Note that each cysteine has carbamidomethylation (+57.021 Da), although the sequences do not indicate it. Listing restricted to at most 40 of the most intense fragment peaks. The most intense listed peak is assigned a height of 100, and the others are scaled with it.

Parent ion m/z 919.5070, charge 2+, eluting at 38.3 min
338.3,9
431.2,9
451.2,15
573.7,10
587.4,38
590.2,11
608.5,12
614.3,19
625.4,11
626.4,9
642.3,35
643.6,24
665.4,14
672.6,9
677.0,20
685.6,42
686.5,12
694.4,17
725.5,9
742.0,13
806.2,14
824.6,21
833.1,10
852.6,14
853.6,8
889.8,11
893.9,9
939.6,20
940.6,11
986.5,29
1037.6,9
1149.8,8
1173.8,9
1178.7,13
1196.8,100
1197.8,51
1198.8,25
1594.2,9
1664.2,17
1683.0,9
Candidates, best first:
1. NLGSNRPLSPHITIYR, 99%
Theoretical neutral mass: 1836.9959 Da
Mass error: +1.9 ppm
Backbone bonds with an ion: 8 of 15
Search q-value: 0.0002
Protein: Succinate dehydrogenase cytochrome b560 subunit, mitochondrial (SDHC, D0VWV4)
Measured neutral mass: 1836.999 Da
Residues whose order the peaks leave open: N1-L2, G3-N5, P7-L8, P10-H11, I12-T13, Y15-R16
Assignments: {"1196.8": "y10", "1197.8": "y10 13C", "685.6": "b13-H2O++", "587.4": "b11++", "642.3": "b6", "986.5": "y8", "677.0": "y11++", "939.6": "b9", "614.3": "a6", "694.4": "b13++", "451.2": "y3", "665.4": "y5", "806.2": "y14++", "852.6": "b8", "1178.7": "y10-H2O", "940.6": "b9 13C", "625.4": "b6-NH3", "338.3": "y2", "1173.8": "b11", "853.6": "b8 13C"}

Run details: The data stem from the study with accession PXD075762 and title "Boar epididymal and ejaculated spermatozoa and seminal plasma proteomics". The sample is from Sus scrofa domesticus. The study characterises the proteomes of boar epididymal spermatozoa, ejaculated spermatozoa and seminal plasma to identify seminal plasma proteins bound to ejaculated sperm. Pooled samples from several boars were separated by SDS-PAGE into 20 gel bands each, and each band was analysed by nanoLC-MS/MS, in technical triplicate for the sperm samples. The sample: strain: Pietrain; material: epididymal spermatozoa; health: mature fertile; fraction: gel band 18; extract: SDS extraction, SDS-PAGE in-gel tryptic digest. Proteolysis: trypsin. Note that the data were acquired on LTQ Orbitrap Velos with CID fragmentation. Expect fragment mass errors of up to 0.5 m/z.